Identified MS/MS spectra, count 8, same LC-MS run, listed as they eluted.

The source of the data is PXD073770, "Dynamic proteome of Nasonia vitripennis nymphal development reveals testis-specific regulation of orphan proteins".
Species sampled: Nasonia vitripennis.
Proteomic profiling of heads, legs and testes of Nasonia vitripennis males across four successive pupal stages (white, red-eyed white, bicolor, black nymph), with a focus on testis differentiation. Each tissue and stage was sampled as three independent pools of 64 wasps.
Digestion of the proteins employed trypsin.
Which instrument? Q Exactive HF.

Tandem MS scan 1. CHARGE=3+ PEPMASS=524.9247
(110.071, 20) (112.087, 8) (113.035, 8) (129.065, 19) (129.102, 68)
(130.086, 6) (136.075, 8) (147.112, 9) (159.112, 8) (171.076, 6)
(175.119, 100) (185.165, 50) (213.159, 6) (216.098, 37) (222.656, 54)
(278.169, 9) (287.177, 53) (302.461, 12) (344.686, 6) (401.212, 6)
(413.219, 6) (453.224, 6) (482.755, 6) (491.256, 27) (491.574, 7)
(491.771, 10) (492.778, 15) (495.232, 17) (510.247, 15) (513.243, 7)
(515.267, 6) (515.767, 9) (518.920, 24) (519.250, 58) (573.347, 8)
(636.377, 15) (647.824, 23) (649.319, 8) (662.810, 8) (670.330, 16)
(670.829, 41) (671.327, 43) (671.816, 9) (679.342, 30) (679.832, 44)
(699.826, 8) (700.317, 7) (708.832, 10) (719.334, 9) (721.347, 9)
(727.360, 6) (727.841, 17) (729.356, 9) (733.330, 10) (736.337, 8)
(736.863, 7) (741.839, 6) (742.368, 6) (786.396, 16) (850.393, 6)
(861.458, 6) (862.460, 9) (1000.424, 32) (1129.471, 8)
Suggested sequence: TNFNDRHDEIRR
ID confidence: 99%
Alternatives: none
Calculated mass: 1571.7553 Da | Cleavages seen: 6 of 11 | Protein's organism: Nasonia vitripennis
What each peak is:
y1	175.12
prec-17(3+)	519.25
y3(2+)	222.66
y4(2+)	287.18
y10-17(2+) isotope	671.33
y10-17(2+)	670.83
b2	216.10
b8	1000.42
y10(2+)	679.34
prec-18(3+)	518.92
Imm-H	110.07
y11-17(2+)	727.84
y10-18(2+)	670.33
y4-18(2+)	278.17
Imm-R-17	112.09
b9	1129.47
b11(2+)	699.83
y4	573.35
y6(2+)	413.22
y5(2+)	344.69
y11-18(2+)	727.36
y7-17(2+)	482.76

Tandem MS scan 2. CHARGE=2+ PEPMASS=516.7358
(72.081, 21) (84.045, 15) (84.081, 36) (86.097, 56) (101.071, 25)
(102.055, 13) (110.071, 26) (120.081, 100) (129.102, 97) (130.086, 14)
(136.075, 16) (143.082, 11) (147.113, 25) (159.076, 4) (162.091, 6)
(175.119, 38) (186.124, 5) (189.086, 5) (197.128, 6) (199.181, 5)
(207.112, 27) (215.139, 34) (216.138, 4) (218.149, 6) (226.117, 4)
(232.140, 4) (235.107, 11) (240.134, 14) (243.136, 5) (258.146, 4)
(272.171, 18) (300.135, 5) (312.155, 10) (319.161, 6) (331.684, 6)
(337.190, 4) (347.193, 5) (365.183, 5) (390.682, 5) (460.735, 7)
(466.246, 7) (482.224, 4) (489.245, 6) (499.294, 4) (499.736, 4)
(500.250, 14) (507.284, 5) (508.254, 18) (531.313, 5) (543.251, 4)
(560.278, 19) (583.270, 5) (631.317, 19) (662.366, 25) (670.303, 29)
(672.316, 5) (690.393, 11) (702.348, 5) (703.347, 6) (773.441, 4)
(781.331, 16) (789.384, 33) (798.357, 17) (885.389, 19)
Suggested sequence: FSQSTYGDK
ID confidence: 99%
Alternatives: none
Calculated mass: 1031.4560 Da | Cleavages seen: 7 of 8
What each peak is:
Imm-F	120.08
y1-18	129.10
Imm-K-17	84.08
y6	670.30
a2	207.11
y1	147.11
Imm-Q	101.07
y8	885.39
y7	798.36
y7-17	781.33
Imm-Y	136.08
Imm-Q-17	84.05
y1-17	130.09
b2	235.11
y3	319.16
y7-18(2+)	390.68
y5	583.27
y4	482.22

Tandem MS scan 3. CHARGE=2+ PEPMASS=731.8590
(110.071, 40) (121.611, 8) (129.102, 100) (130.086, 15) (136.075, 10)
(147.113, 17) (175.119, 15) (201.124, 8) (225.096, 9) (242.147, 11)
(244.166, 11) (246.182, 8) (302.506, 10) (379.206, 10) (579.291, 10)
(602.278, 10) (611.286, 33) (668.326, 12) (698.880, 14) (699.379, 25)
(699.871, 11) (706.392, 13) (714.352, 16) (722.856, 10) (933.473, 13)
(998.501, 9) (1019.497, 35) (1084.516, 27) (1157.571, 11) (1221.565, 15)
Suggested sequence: IQHSGSM(ox)PTFSVR
ID confidence: 90%
Alternatives: none
Calculated mass: 1461.7034 Da | Cleavages seen: 4 of 12 | Protein's organism: Nasonia vitripennis
What each peak is:
Imm-H	110.07
y11(2+)	611.29
y10	1084.52
y1	175.12
y11	1221.57
y9-64	933.47
y6	706.39
b2	242.15
y11-64	1157.57
b3	379.21
y11-64(2+)	579.29
prec-18(2+)	722.86
y11-18(2+)	602.28

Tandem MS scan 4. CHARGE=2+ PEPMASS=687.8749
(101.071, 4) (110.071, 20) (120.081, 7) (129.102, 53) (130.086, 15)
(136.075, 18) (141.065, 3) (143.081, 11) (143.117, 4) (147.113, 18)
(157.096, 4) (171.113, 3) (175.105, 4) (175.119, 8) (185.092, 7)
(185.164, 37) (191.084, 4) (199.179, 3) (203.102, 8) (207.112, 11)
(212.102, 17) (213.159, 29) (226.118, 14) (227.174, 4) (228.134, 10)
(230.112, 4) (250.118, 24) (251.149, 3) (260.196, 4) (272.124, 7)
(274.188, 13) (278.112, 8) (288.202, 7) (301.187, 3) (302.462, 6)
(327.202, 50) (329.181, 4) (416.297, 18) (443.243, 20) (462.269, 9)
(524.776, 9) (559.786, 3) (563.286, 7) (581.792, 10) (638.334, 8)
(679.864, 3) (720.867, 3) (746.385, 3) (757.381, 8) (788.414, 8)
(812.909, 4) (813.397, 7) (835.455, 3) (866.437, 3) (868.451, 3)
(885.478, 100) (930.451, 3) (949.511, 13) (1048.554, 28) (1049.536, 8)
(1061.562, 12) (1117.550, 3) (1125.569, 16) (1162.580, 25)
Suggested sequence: VLNYPQEDIRK
ID confidence: 98%
Alternatives: none
Calculated mass: 1373.7303 Da | Cleavages seen: 7 of 10 | Protein's organism: Nasonia vitripennis
What each peak is:
y7	885.48
y1-18	129.10
b3	327.20
a2	185.16
b2	213.16
y8	1048.55
y9	1162.58
int NY-28	250.12
y7(2+)	443.24
Imm-Y	136.08
y3	416.30
y1	147.11
y1-17	130.09
int PQ	226.12
int LN	228.13
y9(2+)	581.79
y8(2+)	524.78
int NY	278.11
y6	788.41
y10(2+)	638.33
Imm-Q	101.07
y7-17	868.45

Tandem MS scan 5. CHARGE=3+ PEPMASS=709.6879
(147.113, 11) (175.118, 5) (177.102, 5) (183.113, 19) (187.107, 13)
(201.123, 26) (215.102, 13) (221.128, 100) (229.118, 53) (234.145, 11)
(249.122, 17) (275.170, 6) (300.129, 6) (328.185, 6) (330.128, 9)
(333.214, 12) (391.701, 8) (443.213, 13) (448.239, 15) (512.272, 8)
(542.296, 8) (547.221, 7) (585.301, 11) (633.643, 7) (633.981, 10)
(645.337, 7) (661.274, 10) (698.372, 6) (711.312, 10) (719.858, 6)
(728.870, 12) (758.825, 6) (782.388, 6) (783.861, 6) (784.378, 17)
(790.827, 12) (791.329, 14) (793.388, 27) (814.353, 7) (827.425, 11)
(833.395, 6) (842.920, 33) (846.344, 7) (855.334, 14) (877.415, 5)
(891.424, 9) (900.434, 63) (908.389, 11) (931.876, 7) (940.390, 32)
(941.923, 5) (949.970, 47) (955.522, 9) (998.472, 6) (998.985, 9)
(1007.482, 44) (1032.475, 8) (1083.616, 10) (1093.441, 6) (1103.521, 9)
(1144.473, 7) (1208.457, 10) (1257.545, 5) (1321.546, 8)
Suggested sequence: LDVDVEEEDKKEIHDVSK
ID confidence: 99%
Alternatives: none
Calculated mass: 2126.0379 Da | Cleavages seen: 14 of 17 | Protein's organism: Nasonia vitripennis
What each peak is:
y15(2+)	900.43
b2	229.12
y16(2+)	949.97
y17(2+)	1007.48
y14(2+)	842.92
y13(2+)	793.39
a2	201.12
y13-18(2+)	784.38
y4	448.24
int DV	215.10
int VS	187.11
b4	443.21
y12(2+)	728.87
y3	333.21
y1	147.11
y5	585.30
y7	827.43
y2	234.15
y9	1083.62
y15-18(2+)	891.42
y8	955.52
int DVD	330.13
y17-18(2+)	998.47
y12-18(2+)	719.86
b3	328.19

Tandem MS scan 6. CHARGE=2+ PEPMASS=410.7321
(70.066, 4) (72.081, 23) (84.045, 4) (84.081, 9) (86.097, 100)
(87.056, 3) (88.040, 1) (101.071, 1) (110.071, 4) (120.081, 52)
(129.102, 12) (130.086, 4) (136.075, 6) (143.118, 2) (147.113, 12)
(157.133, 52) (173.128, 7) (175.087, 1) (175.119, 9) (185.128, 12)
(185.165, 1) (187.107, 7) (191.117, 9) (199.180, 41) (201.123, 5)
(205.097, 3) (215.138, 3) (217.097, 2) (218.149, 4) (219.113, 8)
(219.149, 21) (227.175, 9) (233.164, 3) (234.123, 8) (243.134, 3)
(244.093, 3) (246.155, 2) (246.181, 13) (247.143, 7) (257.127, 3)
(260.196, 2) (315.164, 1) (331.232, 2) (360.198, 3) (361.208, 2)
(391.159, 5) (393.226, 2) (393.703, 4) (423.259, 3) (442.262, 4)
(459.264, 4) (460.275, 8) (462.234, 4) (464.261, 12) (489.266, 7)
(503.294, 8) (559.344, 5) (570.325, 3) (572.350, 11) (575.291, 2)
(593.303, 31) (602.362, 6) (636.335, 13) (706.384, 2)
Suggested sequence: AIFGADVK
ID confidence: 99%
Alternatives: none
Calculated mass: 819.4491 Da | Cleavages seen: 5 of 7 | Protein's organism: Nasonia vitripennis
What each peak is:
Imm-L/I	86.10
Imm-F	120.08
a2	157.13
Imm-V	72.08
y6	636.34
y2	246.18
y1-18	129.10
b2	185.13
y1	147.11
Imm-K-17	84.08
y5	489.27
int FGAD	391.16
y1-17	130.09
int FG	205.10
int GAD	244.09
y3	361.21
Imm-D	88.04

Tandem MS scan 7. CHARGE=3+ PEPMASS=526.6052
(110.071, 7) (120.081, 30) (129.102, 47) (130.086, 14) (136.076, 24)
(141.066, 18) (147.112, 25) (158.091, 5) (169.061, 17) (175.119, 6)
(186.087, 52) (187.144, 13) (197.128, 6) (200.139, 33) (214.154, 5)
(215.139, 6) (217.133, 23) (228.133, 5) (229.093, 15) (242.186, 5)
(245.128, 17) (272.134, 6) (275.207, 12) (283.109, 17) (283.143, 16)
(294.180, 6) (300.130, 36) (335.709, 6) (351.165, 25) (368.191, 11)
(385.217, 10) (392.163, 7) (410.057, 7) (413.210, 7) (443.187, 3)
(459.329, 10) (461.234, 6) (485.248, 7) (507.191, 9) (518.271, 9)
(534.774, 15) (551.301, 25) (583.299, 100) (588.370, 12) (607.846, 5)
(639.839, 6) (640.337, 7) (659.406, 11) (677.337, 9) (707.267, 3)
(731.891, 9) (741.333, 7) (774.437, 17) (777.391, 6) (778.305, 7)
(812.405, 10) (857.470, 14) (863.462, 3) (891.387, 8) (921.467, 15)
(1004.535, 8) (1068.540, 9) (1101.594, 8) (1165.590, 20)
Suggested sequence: ANNIPFM(ox)DAEALKK
ID confidence: 99%
Alternatives: none
Calculated mass: 1576.7919 Da | Cleavages seen: 11 of 13 | Protein's organism: Nasonia vitripennis
What each peak is:
y10(2+)	583.30
b2	186.09
y1-18	129.10
b3	300.13
int NI-28	200.14
Imm-F	120.08
y1	147.11
y10-64(2+)	551.30
int PF-28	217.13
y10	1165.59
y7	774.44
b2-17	169.06
int PF	245.13
y8	921.47
y9(2+)	534.77
int NN	229.09
y8-64	857.47
y1-17	130.09
y2	275.21
y5	588.37
y6	659.41
y4	459.33
a4	385.22
int PFM(ox)D	507.19
y9	1068.54
y10-64	1101.59
y9-64	1004.54
b4	413.21
int PFM(ox)	392.16
y11(2+) isotope	640.34
y8(2+)	461.23
a3	272.13
y11(2+)	639.84
int LK	242.19
int NI	228.13
a2	158.09
y11-64(2+)	607.85
int PFM(ox)DAE	707.27

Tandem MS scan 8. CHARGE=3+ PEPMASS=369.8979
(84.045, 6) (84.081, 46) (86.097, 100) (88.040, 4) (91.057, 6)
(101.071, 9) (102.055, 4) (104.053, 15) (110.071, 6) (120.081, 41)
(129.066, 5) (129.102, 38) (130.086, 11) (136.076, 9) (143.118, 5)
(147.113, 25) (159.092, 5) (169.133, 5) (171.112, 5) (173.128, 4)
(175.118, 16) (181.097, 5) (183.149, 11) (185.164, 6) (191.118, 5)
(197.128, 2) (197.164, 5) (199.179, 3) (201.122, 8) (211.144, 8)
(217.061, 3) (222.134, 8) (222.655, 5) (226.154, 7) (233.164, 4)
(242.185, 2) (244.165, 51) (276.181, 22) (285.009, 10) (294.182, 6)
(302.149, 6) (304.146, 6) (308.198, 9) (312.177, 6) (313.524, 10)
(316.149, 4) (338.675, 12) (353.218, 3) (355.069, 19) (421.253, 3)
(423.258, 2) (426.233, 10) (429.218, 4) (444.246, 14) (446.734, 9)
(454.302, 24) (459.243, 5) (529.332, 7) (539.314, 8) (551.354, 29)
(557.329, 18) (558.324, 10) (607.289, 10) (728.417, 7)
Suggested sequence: KLDSLPPLPK
ID confidence: 99%
Alternatives: none
Calculated mass: 1106.6699 Da | Cleavages seen: 6 of 9
What each peak is:
Imm-L/I	86.10
y2	244.17
Imm-K-17	84.08
y1-18	129.10
y5	551.35
y1	147.11
y4	454.30
y5(2+)	276.18
b5	557.33
b4	444.25
y1-17	130.09
int LP-28	183.15
b4-18	426.23
int LPP	308.20
int SL	201.12
b5-18	539.31
int LP	211.14
y2-18	226.15
a5	529.33
int SL-28	173.13
Imm-D	88.04
int LDS	316.15
b2	242.19